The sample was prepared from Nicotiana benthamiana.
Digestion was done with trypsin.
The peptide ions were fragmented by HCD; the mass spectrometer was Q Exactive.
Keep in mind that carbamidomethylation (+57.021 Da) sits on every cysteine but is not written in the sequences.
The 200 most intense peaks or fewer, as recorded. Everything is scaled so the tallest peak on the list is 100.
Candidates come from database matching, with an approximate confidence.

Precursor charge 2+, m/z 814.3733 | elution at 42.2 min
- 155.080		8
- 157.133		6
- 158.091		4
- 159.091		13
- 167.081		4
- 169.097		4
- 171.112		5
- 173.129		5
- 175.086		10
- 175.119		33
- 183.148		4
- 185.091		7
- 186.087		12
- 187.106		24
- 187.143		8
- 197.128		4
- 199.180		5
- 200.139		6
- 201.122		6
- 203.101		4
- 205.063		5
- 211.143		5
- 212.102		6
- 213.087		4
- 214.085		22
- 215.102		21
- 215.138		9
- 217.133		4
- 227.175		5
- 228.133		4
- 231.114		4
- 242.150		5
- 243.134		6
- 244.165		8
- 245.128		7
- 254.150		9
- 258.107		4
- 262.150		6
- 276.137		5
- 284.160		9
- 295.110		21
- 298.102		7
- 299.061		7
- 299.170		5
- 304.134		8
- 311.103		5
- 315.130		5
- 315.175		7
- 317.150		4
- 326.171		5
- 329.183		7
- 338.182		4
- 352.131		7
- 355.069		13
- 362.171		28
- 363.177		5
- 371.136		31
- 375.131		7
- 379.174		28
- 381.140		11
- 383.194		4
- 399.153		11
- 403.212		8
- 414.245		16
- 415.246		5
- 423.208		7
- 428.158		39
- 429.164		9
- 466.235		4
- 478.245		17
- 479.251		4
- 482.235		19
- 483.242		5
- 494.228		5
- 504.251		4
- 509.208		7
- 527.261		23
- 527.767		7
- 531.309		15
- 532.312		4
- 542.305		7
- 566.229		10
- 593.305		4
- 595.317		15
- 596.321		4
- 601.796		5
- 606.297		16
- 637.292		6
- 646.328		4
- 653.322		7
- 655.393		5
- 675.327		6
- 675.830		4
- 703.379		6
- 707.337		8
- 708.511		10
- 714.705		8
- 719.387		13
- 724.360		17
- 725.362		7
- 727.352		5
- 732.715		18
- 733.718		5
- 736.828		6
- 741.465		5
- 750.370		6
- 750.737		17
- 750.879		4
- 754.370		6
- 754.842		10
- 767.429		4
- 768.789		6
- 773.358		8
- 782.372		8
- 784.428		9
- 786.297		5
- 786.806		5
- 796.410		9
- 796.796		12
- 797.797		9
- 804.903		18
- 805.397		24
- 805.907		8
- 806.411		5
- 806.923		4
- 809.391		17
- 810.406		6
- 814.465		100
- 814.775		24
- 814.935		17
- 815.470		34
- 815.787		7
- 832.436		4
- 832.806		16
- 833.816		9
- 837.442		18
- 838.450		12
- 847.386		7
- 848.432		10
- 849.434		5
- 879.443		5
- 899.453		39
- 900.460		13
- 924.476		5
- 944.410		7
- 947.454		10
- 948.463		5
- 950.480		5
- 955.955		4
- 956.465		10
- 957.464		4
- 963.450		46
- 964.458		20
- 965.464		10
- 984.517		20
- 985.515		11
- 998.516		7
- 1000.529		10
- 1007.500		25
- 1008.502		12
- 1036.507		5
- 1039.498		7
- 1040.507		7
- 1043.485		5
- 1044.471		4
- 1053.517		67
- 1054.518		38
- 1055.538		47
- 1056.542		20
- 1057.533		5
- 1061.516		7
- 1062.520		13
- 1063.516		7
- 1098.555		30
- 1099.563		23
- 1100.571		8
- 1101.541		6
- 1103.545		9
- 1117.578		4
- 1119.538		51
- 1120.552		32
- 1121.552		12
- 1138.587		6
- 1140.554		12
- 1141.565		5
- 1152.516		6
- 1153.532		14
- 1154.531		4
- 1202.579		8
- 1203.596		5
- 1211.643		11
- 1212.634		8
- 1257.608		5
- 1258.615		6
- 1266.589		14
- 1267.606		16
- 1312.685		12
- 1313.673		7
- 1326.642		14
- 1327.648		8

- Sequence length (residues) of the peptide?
  It has 13 residues.

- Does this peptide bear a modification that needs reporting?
  Yep: cyclisation to pyroglutamate on the N-terminus.

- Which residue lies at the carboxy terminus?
  Arginine (R)

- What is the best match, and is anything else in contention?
  (-17.03)-QMQGFPFYDKPMR (99%)

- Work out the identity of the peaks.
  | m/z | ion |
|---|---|
| 175.119 | y1 |
| 403.212 | y3 |
| 531.309 | y4 |
| 646.328 | y5 |
| 809.391 | y6 |
| 956.465 | y7 |
| 1053.517 | y8 |
| 527.261 | y8++ |
| 1257.608 | y10 |
| 371.136 | b3 |
| 428.158 | b4 |
| 158.091 | y1-NH3 |
| 429.164 | b4 isotope |
| 527.767 | y8++ isotope |
| 532.312 | y4 isotope |
| 957.464 | y7 isotope |
| 1054.518 | y8 isotope |
| 1258.615 | y10 isotope |

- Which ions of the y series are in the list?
  y1, y3, y4, y5, y6, y7, y8 and y10.

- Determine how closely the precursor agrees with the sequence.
  We calculate m/z 814.3734, so the error is -0.2 ppm.

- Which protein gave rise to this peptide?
  U1 small nuclear ribonucleoprotein A (LOC104221308, A0A1U7VW84, Nicotiana sylvestris), residues 86 to 98 (shared; other genes: 1).